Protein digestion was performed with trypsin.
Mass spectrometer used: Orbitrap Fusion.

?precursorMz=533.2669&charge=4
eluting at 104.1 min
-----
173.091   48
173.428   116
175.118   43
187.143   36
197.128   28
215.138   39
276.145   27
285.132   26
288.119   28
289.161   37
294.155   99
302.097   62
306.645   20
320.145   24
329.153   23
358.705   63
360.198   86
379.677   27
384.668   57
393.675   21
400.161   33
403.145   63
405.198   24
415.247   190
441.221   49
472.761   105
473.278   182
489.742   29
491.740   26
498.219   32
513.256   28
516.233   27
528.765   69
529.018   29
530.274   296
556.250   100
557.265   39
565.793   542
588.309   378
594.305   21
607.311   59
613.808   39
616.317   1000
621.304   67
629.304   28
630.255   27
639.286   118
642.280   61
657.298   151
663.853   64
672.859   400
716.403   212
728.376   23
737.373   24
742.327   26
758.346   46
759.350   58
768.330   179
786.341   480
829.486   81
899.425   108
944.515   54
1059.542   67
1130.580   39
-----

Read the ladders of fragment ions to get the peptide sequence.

The precursor m/z of 533.2669 at charge 4+ translates to a neutral mass of 2129.038 Da.

In the y series, reading runs from the C-terminus and begins at water plus a proton (19.018):
y1 175.118: +156.100 = R
y2 289.161: +114.043 = N
y3 360.198: +71.037 = A
y4 473.278: +113.080 = L/I
y5 588.309: +115.031 = D
y6 716.403: +128.094 = K
y7 829.486: +113.083 = L/I
y8 944.515: +115.029 = D
y9 1059.542: +115.027 = D
y10 1130.580: +71.038 = A
From the last y ion up to MH+: 999.47 = a gap (residues unknown)

The b ions, taken from the N-terminus, build up from a proton (1.007):
b 294.155: +293.148 = a gap that fits H + R (order open)
b 441.221: +147.066 = F
b 556.250: +115.029 = D
b 657.298: +101.048 = T
b 786.341: +129.043 = E
b 899.425: +113.084 = L/I

Across the two ladders, b 899.425 to the complement of y 1130.580: 101.05 = T

These singly charged ions give only part of the sequence: {293.148}FDTELTADDLKDLANR. Leu and Ile weigh the same, so both are written L.

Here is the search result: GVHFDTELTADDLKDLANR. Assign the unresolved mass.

- GVH: calculated 293.149, observed 293.148
Calculated mass 2129.039 Da; observed 2129.038 Da.

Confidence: 99%
Matched peaks: 175.118 y1, 289.161 y2, 360.198 y3, 473.278 y4, 588.309 y5, 716.403 y6, 358.705 y6(2+), 829.486 y7, 415.247 y7(2+), 944.515 y8, 472.761 y8(2+), 1059.542 y9, 530.274 y9(2+), 1130.580 y10, 565.793 y10(2+), 616.317 y11(2+), 672.859 y12(2+), 737.373 y13(2+), 294.155 b3, 441.221 b4, 556.250 b5, 657.298 b6, 329.153 b6(2+), 786.341 b7, 393.675 b7(2+), 899.425 b8, 607.311 y11-18(2+), 663.853 y12-18(2+), 728.376 y13-18(2+), 276.145 b3-18, 639.286 b6-18, 320.145 b6-18(2+), 768.330 b7-18, 384.668 b7-18(2+), 642.280 b12-18(2+), 629.304 a6, 758.346 a7, 528.765 precursor-18(4+), 173.091 int. TA, 187.143 int. LT-28, 197.128 int. LT-18, 215.138 int. LT, 285.132 int. HF, 288.119 int. TAD, 302.097 int. ADD, 400.161 int. HFD, 403.145 int. TADD, 529.018 precursor-18(4+) 13C